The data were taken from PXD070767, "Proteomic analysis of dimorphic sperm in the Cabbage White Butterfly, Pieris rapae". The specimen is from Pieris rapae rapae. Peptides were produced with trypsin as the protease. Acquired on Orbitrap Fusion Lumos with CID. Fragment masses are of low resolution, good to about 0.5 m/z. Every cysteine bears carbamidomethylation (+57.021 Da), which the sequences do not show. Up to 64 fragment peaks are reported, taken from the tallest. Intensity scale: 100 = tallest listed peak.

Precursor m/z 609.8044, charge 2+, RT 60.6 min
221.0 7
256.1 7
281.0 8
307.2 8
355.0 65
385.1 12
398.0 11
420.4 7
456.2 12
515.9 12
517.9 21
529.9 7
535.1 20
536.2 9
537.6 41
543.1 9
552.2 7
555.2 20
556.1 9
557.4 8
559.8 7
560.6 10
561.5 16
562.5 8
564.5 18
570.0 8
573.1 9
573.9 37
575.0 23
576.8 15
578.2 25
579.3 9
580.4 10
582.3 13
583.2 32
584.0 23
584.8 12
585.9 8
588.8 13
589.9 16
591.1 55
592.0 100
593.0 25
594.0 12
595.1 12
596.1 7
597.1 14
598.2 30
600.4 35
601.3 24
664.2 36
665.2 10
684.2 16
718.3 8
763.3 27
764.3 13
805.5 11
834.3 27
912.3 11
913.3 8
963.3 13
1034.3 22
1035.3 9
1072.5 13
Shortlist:
- ALAEAVEDICK: 99%
Modified residues: only the fixed ones; Formula: C51H87N13O19S; Precursor mass error: -1.6 ppm; Share of listed intensity explained: 34%; Backbone bonds with an ion: 9 of 10; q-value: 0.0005; Protein match: DUF4776 domain-containing protein (PMACD_LOCUS8472, A0A821T6W0); Residues: 196-206; Observed mass: 1217.594 Da; Order taken from the database: D8-I9
Assignments: {"y10²⁺": 573.9, "y5": 664.2, "parent-H2O²⁺": 600.4, "y6": 763.3, "y7": 834.3, "y9": 1034.3, "y9²⁺": 517.9, "y4": 535.1, "b6": 555.2, "b7": 684.2, "y6 isotope": 764.3, "b10": 1072.5, "y8": 963.3, "b5": 456.2, "b4": 385.1, "b9": 912.3, "y5 isotope": 665.2, "y4 isotope": 536.2, "b6 isotope": 556.1, "y9 isotope": 1035.3, "b9 isotope": 913.3, "b3": 256.1}